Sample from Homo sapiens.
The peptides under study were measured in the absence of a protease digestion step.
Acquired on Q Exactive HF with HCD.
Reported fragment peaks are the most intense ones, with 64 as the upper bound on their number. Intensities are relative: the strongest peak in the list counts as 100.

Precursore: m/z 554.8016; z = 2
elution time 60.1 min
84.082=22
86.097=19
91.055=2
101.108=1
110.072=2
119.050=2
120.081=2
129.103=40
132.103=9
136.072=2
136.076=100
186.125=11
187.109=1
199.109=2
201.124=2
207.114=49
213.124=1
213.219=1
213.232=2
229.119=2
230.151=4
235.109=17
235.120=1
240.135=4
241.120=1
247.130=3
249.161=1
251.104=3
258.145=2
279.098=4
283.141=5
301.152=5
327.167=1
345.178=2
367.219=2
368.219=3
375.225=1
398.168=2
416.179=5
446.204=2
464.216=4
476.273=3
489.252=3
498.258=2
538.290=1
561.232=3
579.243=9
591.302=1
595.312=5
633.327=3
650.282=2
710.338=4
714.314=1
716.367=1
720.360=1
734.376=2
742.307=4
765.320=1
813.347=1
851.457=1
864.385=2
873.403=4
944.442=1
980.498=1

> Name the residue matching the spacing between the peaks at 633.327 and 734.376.
gap=101.049; residue=threonine (T); residue mass=101.048

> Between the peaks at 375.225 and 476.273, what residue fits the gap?
The difference is 101.048, which corresponds to threonine (T), residue mass 101.048.

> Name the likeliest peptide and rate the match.
KEFLDTKDL (firm, 99%)

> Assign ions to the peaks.
132.103 y1+
247.130 y2+
375.225 y3+
476.273 y4+
591.302 y5+
851.457 y7+
980.498 y8+
258.145 b2+
633.327 b5+
734.376 b6+
489.252 b8++
229.119 y2-H2O+
240.135 b2-H2O+
241.120 b2-NH3+
716.367 b6-H2O+
101.108 a1+
230.151 a2+
84.082 immonium K-NH3
86.097 immonium L/I
120.081 immonium F

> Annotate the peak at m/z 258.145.
m/z 258.145: b2+, the first 2 residues (KE), charge 1+.

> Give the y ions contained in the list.
y1, y2, y3, y4, y5, y7 and y8.

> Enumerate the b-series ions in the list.
b2, b5, b6 and b8.

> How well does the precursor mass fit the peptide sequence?
Error in ppm: +6.7 (calculated m/z 554.7979).